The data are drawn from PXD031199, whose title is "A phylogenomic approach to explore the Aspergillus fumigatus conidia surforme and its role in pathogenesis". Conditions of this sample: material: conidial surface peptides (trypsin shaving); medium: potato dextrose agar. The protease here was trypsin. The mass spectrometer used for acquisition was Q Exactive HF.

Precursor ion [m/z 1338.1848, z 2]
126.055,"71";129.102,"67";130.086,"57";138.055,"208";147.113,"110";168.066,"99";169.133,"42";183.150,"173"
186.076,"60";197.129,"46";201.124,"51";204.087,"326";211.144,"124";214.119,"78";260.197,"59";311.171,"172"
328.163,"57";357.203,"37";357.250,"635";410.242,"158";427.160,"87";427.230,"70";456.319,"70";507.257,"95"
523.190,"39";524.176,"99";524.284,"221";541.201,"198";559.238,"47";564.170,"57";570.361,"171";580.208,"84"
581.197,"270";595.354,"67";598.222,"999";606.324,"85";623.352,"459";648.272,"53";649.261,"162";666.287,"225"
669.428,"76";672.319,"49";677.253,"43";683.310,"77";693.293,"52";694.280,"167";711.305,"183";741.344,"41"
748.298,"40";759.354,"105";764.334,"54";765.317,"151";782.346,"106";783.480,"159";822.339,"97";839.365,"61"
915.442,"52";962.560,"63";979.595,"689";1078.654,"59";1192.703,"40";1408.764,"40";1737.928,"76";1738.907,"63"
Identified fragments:
| m/z | ion |
|---|---|
| 147.113 | y1 |
| 260.197 | y2 |
| 357.250 | y3 |
| 456.319 | y4 |
| 570.361 | y5 |
| 669.428 | y6 |
| 783.480 | y7 |
| 979.595 | y9 |
| 1078.654 | y10 |
| 1192.703 | y11 |
| 1737.928 | y16 |
| 427.160 | b4 |
| 541.201 | b5 |
| 598.222 | b6 |
| 711.305 | b7 |
| 782.346 | b8 |
| 839.365 | b9 |
| 129.102 | y1-H2O |
| 130.086 | y1-NH3 |
| 962.560 | y9-NH3 |
| 523.190 | b5-H2O |
| 524.176 | b5-NH3 |
| 580.208 | b6-H2O |
| 581.197 | b6-NH3 |
| 693.293 | b7-H2O |
| 694.280 | b7-NH3 |
| 764.334 | b8-H2O |
| 765.317 | b8-NH3 |
| 822.339 | b9-NH3 |
| 683.310 | a7 |
| 169.133 | VP-CO internal |
| 183.150 | PI-CO internal |
| 197.129 | VP internal |
| 201.124 | SL internal |
| 211.144 | PI internal |
| 214.119 | NV internal |
| 311.171 | NVP internal |
| 328.163 | NVN internal |
| 410.242 | NVPV internal |
| 427.230 | VNVN internal |
| 524.284 | PVNVN internal |
| 623.352 | PVNVNV internal |
Possible identities:
- (pyro)-QSNNNGLAGVSLEDTNVPVNVNVPIK, 99%
Chemical formula: C114H187N33O41
Precursor error: -0.4 ppm
Matched intensity: 77%
From protein: Uncharacterized protein (CNMCM8927_000187, A0AAN5YJS6)
Residues: 26-51
Neutral mass: 2674.355 Da
Stretches of unproven order: Q1-N4, S11-T15, P18-V19